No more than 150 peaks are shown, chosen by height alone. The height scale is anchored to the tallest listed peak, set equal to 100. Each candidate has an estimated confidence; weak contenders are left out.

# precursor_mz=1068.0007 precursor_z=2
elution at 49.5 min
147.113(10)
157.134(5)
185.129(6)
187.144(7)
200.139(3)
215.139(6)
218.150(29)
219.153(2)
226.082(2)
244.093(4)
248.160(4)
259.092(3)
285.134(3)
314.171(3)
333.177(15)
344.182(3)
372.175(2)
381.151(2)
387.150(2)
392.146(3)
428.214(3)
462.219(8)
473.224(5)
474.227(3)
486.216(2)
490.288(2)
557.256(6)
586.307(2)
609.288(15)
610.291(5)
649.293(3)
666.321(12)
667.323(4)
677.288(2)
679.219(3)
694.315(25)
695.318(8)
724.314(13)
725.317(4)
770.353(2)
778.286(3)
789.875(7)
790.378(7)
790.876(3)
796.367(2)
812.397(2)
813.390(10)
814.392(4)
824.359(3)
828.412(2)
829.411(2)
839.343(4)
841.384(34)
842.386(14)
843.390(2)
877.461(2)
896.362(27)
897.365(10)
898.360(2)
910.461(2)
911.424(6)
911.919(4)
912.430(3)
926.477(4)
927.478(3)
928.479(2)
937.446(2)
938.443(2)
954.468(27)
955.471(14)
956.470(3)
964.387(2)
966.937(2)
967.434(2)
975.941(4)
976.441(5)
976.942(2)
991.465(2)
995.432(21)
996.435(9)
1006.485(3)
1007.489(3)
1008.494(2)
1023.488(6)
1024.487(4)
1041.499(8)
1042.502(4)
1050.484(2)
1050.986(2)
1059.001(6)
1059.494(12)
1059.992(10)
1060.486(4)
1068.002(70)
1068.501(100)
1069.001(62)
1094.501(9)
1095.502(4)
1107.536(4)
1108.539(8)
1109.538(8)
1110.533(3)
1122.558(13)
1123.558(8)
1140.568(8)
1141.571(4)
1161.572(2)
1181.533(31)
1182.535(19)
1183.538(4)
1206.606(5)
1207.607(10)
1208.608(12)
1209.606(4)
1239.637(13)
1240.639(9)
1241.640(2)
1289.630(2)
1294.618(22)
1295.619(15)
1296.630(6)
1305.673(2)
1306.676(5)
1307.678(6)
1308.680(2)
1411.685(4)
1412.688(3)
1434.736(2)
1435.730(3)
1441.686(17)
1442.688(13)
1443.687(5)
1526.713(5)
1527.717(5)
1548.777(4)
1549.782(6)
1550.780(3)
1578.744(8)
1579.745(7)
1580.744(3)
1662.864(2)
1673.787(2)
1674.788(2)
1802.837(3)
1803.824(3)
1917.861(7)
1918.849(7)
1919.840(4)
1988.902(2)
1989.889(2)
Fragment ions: y1 (147.11) | a2 (157.13) | b2 (185.13) | y2-18 (200.14) | y2 (218.15) | y2 iso1 (219.15) | EN-18 internal (226.08) | EN internal (244.09) | HF internal (285.13) | b3 (314.17) | y3 (333.18) | NEH internal (381.15) | VGDD internal (387.15) | DFE internal (392.15) | b4 (428.21) | y4 (462.22) | LENE internal (486.22) | b5 (557.26) | y5 (609.29) | y5 iso1 (610.29) | a6 (666.32) | a6 iso1 (667.32) | b6-17 (677.29) | b6 (694.32) | b6 iso1 (695.32) | y6 (724.31) | y6 iso1 (725.32) | y14^2 (789.88) | y14^2 iso1 (790.38) | y14^2 iso2 (790.88) | a7 (813.39) | a7 iso1 (814.39) | b7-17 (824.36) | y7 (839.34) | b7 (841.38) | b7 iso1 (842.39) | b7 iso2 (843.39) | y8 (896.36) | y8 iso1 (897.37) | y8 iso2 (898.36) | y16^2 (911.42) | y16^2 iso1 (911.92) | y16^2 iso2 (912.43) | a8 (926.48) | b8-17 (937.45) | b8-17 iso1 (938.44) | b8 (954.47) | b8 iso1 (955.47) | b8 iso2 (956.47) | y17-18^2 (966.94) | y17-18^2 iso1 (967.43) | y17^2 (975.94) | y17^2 iso1 (976.44) | y17^2 iso2 (976.94) | y9 (995.43) | y9 iso1 (996.44) | b9-18 (1023.49) | b9-18 iso1 (1024.49) | b9 (1041.50) | b9 iso1 (1042.50) | p-18^2 (1059.00) | p-17^2 (1059.49) | p-17^2 iso1 (1059.99) | p-17^2 iso2 (1060.49) | p^2 (1068.00) | p^2 iso1 (1068.50) | p^2 iso2 (1069.00) | y10 (1094.50) | y10 iso1 (1095.50) | b10-18 (1122.56) | b10-18 iso1 (1123.56) | b10 (1140.57) | b10 iso1 (1141.57) | y11 (1181.53) | y11 iso1 (1182.54) | y11 iso2 (1183.54) | b11 (1239.64) | b11 iso1 (1240.64) | b11 iso2 (1241.64) | y12 (1294.62) | y12 iso1 (1295.62) | y12 iso2 (1296.63) | b13 (1411.69) | b13 iso1 (1412.69) | y13 (1441.69) | y13 iso1 (1442.69) | y13 iso2 (1443.69) | b14 (1526.71) | b14 iso1 (1527.72) | y14 (1578.74) | y14 iso1 (1579.75) | y14 iso2 (1580.74) | b15 (1673.79) | b15 iso1 (1674.79) | b16 (1802.84) | b16 iso1 (1803.82) | b17 (1917.86) | b17 iso1 (1918.85) | b17 iso2 (1919.84) | b18 (1988.90) | b18 iso1 (1989.89)
Proposed peptide: ALENEHFISVVGDDFEDAK, high
Modified residues: none; Error: +0.6 ppm; Matched intensity: 85%; From protein: Catabolite repressor/activator (cra, A0A6L9JHL9); Location: 150-168; Protein's organism: Photorhabdus laumondii
Another precursor seems to contribute: TIEELNQVVTEQQMEITK (2+, m/z 1067.04): b2 (215.14) | y2 (248.16) | b3 (344.18) | b4 (473.22) | y4 (490.29) | b5 (586.31) | b7 (828.41) | b8 (927.48) | y8 (1006.49) | y9 (1107.54) | y10 (1206.61) | y11 (1305.67)

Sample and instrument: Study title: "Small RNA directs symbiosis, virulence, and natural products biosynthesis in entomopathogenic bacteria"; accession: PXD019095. Sample organism: Photorhabdus laumondii. The proteins had been digested by trypsin. These spectra were measured on Q Exactive.